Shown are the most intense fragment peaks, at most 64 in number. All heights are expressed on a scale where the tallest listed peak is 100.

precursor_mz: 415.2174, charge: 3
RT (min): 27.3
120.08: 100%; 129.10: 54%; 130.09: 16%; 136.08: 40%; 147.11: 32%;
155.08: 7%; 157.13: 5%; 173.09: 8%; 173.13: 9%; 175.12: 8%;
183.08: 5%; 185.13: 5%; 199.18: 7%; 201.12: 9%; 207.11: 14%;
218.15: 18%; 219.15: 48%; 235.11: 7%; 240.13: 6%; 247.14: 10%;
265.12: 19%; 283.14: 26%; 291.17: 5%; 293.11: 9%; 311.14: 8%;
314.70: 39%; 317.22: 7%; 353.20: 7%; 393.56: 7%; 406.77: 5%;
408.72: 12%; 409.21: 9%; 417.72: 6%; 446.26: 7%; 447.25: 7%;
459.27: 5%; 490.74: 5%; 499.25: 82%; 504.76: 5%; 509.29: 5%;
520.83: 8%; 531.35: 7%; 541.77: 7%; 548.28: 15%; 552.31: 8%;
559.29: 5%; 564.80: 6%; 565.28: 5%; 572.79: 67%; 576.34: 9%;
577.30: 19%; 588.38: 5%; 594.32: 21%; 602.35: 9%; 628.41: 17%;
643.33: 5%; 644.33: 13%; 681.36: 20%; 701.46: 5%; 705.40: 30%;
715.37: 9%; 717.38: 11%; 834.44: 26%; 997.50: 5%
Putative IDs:
  VFYEKMEVAK (prob. 0.99)
Modifications: none
Error: -1.2 ppm
Matched intensity: 67%
Bonds covered: 9 of 9
Residues the ladder does not order: none
Identified fragments: y1 (147.11) | y2 (218.15) | y3 (317.22) | y4 (446.26) | y5 (577.30) | y6 (705.40) | y6++ (353.20) | y7 (834.44) | y7++ (417.72) | y8 (997.50) | y8++ (499.25) | y9++ (572.79) | b2 (247.14) | y1-H2O (129.10) | y1-NH3 (130.09) | y2-NH3 (201.12) | y5-H2O (559.29) | y7-H2O++ (408.72) | y8-NH3++ (490.74) | a2 (219.15) | precursor-H2O+++ (409.21) | int. YE-CO (265.12) | int. FY-CO (283.14) | int. YE (293.11) | int. FY (311.14) | imm. F (120.08) | imm. Y (136.08)

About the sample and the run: Sample conditions: run type: standard. The spectra were recorded with HCD fragmentation. Source: synthetic peptides.